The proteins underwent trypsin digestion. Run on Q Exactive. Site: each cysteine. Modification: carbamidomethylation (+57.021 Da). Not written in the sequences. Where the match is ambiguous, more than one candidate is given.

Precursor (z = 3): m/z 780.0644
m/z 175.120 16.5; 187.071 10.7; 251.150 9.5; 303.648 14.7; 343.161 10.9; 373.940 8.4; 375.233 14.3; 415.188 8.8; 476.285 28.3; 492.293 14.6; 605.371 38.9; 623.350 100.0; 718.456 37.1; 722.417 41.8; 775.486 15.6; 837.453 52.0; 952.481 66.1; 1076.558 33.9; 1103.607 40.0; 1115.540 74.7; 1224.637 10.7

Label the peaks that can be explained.
175.120  y1
375.233  y3
476.285  y4
623.350  y5
722.417  y6
837.453  y7
952.481  y8
1115.540  y9
251.150  b2
492.293  b4
605.371  b5
718.456  b6
775.486  b7
1076.558  b10
187.071  internal-GE

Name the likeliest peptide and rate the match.
#1 IHQLLLGEDGFYDDVFTSLR - almost certain

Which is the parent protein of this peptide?
Alpha-ketoglutarate decarboxylase (kgd, A0A9R0P5B5), residues 353 to 372.

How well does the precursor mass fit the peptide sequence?
The m/z should be 780.0620 in theory, so the error is +3.1 ppm.

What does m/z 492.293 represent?
The peak at m/z 492.293 is b4: the first 4 residues (IHQL), charge 1+.

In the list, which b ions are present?
b2, b4, b5, b6, b7 and b10.